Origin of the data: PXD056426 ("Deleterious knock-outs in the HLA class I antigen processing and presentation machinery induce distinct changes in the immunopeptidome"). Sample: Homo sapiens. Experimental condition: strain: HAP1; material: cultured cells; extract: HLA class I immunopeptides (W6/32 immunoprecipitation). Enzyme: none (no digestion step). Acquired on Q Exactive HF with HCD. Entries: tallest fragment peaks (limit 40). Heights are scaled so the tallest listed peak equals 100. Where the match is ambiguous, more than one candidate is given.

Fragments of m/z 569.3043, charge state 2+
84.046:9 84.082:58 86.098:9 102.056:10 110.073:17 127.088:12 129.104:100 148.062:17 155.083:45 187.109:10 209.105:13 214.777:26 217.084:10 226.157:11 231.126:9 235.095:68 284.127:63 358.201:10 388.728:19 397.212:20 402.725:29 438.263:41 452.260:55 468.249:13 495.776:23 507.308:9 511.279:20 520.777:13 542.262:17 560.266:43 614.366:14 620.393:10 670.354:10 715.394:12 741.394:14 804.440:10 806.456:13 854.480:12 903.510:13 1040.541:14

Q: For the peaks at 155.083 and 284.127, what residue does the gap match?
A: They sit 129.044 apart, and that matches glutamate (E) (residue mass 129.043).

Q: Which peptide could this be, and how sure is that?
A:
* PGELAKHAVSE (prob. 0.99)

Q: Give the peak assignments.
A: {"immonium E-H2O": 84.05, "immonium K-NH3": 84.08, "immonium L/I": 86.10, "immonium E": 102.06, "immonium H": 110.07, "a2": 127.09, "y1": 148.06, "b2": 155.08, "internal VS": 187.11, "internal HA": 209.11, "y2-H2O": 217.08, "y2": 235.10, "b3": 284.13, "b7-H2O^2": 358.20, "b4": 397.21, "b8^2": 402.73, "b9^2": 452.26, "b5": 468.25, "b10^2": 495.78, "y10^2": 520.78, "y5": 542.26, "y6": 670.35, "b7-H2O": 715.39, "y7": 741.39, "b8": 804.44, "y8": 854.48, "b9": 903.51, "y10": 1040.54}

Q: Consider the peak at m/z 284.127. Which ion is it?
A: That peak, m/z 284.127, is b3: the first 3 residues (PGE), charge 1+.